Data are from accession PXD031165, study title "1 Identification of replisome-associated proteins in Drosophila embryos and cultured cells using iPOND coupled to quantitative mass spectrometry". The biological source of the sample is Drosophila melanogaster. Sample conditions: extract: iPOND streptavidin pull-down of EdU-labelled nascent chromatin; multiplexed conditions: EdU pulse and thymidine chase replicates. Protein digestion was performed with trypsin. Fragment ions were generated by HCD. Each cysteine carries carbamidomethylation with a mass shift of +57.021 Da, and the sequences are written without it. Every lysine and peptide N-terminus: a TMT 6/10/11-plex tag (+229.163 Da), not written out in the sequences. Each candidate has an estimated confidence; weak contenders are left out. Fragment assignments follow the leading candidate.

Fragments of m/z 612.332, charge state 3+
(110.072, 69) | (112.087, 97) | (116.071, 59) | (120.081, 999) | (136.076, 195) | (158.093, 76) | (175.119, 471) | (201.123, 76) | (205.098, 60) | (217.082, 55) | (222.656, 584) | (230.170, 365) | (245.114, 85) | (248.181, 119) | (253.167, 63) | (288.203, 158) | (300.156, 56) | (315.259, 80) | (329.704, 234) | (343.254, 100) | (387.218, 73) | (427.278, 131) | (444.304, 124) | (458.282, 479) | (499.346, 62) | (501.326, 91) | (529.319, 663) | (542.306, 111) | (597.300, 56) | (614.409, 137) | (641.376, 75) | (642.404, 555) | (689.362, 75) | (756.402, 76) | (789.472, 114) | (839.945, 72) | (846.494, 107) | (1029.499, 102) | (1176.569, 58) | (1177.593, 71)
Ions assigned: 112.087 = immonium R-NH3, 120.081 = immonium F, 158.093 = y1-NH3, 175.119 = y1, 205.098 = internal FG, 217.082 = internal SE, 222.656 = y3^2+, 230.170 = intact tag, 300.156 = internal DAL, 315.259 = a1, 329.704 = y5^2+, 343.254 = b1, 387.218 = y6^2+, 427.278 = y3-NH3, 444.304 = y3, 458.282 = b2, 501.326 = a3, 529.319 = b3, 542.306 = y4-NH3, 597.300 = y10^2+, 614.409 = a4, 641.376 = y5-NH3, 642.404 = b4, 689.362 = y12^2+, 756.402 = y6-NH3, 789.472 = b5, 846.494 = b6, 1029.499 = y9-NH3, 1176.569 = y10-NH3, 1177.593 = b9
Best hit: LDALFGSEDVDLRR
ID confidence: 99%
Modified residues: only the fixed ones
Calculated monoisotopic mass: 1833.9788 Da
Bonds covered: 10 of 13
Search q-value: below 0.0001